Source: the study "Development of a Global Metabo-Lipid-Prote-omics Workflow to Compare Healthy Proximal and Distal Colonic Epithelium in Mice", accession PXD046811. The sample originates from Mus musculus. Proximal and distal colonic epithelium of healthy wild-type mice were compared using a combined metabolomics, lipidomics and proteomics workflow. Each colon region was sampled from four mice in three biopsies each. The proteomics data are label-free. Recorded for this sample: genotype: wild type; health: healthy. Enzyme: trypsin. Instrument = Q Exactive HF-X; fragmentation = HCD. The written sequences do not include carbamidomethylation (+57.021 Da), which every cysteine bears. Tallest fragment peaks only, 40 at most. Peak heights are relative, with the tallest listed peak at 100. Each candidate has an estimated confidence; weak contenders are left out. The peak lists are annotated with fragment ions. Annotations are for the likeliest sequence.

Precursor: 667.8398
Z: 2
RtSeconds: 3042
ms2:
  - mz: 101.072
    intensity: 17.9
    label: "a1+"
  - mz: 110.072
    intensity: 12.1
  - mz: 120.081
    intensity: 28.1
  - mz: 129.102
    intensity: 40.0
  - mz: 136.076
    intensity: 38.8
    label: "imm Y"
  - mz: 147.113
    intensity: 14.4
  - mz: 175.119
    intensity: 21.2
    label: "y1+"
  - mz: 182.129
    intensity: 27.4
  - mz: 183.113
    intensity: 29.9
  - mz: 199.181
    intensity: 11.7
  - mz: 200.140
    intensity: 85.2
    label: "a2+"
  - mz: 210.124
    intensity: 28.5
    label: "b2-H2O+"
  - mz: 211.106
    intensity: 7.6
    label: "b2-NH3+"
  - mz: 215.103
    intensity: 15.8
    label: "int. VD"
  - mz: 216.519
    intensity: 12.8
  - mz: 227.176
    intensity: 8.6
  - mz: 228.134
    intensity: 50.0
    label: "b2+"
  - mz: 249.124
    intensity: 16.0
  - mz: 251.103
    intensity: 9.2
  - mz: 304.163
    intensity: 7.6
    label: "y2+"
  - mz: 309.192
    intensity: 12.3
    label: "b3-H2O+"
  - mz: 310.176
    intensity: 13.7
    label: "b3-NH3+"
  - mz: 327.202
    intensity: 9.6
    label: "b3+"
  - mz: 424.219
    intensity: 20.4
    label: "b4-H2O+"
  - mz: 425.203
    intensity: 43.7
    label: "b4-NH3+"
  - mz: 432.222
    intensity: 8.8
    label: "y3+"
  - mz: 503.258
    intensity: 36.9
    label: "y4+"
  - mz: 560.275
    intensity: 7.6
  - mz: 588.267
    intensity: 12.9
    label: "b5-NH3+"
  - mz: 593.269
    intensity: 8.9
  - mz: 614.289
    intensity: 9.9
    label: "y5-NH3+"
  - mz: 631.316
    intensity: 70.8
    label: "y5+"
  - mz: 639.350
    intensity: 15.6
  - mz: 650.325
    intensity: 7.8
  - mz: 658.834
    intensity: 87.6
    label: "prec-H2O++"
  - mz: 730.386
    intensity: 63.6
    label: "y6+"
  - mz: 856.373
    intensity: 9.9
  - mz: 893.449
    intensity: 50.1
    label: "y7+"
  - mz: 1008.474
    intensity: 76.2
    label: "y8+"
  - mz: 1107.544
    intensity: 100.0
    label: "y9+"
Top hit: QVVDYVQAQER
Est. probability: 0.99
Mods: none; Chemical formula: C57H91N17O20; Monoisotopic mass: 1333.6626 Da; Mass error: +1.8 ppm; Bond coverage: 9 of 10; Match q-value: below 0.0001; Source protein: Protein PML (Pml, Q60953); Order taken from the database: Q1-V2